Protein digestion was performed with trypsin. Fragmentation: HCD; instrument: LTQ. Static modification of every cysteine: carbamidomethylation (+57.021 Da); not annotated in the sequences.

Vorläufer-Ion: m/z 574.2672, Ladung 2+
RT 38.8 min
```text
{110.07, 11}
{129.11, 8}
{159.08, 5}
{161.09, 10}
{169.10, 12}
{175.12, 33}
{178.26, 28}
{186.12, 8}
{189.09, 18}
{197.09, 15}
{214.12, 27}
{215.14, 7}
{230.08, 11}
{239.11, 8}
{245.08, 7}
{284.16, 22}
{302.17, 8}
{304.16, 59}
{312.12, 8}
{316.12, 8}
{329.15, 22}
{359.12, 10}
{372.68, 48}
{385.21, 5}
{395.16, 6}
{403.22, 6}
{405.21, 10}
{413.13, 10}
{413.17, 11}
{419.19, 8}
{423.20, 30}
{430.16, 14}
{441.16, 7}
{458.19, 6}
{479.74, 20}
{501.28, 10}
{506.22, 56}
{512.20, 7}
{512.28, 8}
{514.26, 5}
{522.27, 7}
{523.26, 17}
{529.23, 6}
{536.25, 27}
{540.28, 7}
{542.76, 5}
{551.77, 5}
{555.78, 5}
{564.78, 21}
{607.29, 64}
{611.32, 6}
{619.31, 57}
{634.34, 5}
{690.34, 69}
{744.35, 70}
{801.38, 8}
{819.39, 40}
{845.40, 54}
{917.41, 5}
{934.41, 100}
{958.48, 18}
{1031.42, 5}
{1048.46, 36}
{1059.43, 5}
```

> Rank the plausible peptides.
VNDEAISDER (prob. 99%)

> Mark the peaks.
934.41: y8 | 690.34: y6 | 304.16: y2 | 619.31: y5 | 506.22: y4 | 819.39: y7 | 1048.46: y9 | 175.12: y1 | 214.12: b2 | 329.15: b3 | 197.09: b2-NH3 | 430.16: NDEA internal | 230.08: ND internal | 359.12: NDE internal | 419.19: y3 | 186.12: a2 | 801.38: y7-H2O | 312.12: b3-NH3 | 316.12: DEA internal | 245.08: DE internal | 512.20: b5-NH3 | 441.16: b4-NH3 | 458.19: b4 | 529.23: b5
Likely interfering peptide: TSLTHAMTER, charge 2, m/z 573.78; its peaks: 189.09: b2 | 302.17: b3 | 403.22: b4 | 405.21: y3 | 536.25: y4 | 540.28: b5 | 607.29: y5 | 611.32: b6 | 744.35: y6 | 845.40: y7 | 958.48: y8